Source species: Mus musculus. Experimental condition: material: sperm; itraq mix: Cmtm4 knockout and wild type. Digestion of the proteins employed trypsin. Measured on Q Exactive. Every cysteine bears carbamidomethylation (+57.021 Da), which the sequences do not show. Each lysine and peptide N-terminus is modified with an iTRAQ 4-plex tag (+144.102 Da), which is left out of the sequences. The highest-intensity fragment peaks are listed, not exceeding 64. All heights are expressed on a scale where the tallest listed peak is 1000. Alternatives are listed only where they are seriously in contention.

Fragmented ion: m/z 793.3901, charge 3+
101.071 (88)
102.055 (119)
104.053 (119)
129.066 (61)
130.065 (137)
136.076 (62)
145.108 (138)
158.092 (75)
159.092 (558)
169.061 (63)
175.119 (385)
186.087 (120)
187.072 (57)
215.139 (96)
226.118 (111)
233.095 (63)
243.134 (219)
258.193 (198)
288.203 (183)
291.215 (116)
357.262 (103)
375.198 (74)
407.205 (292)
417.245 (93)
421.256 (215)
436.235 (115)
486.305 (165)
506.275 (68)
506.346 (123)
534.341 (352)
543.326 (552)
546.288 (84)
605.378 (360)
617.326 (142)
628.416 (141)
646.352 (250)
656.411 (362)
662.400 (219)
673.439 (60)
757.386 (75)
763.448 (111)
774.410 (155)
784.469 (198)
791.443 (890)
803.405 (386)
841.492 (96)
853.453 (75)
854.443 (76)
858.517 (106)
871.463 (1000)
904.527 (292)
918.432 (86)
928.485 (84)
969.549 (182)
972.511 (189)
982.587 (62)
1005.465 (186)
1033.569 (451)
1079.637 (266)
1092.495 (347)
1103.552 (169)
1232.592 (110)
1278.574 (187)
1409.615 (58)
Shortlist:
#1 LVEGLQGQMWSSDWAEELR (high)
Precursor error: -0.4 ppm | Share of listed intensity explained: 42% | Protein match: 2-hydroxyacyl-CoA lyase 2 (Ilvbl, Q8BU33) | Measured neutral mass: 2377.148 Da | Order not fixed by the main ion series: none
What each peak is: 101.071 = Q immonium; 102.055 = E immonium; 104.053 = M immonium; 145.108 = intact tag; 158.092 = y1-NH3; 159.092 = W immonium; 175.119 = y1; 258.193 = b1; 288.203 = y2; 357.262 = b2; 417.245 = y3; 486.305 = b3; 543.326 = b4; 546.288 = y4; 617.326 = y5; 628.416 = a5; 656.411 = b5; 784.469 = b6; 803.405 = y6; 841.492 = b7; 918.432 = y7; 969.549 = b8; 1005.465 = y8; 1092.495 = y9; 1278.574 = y10; 1409.615 = y11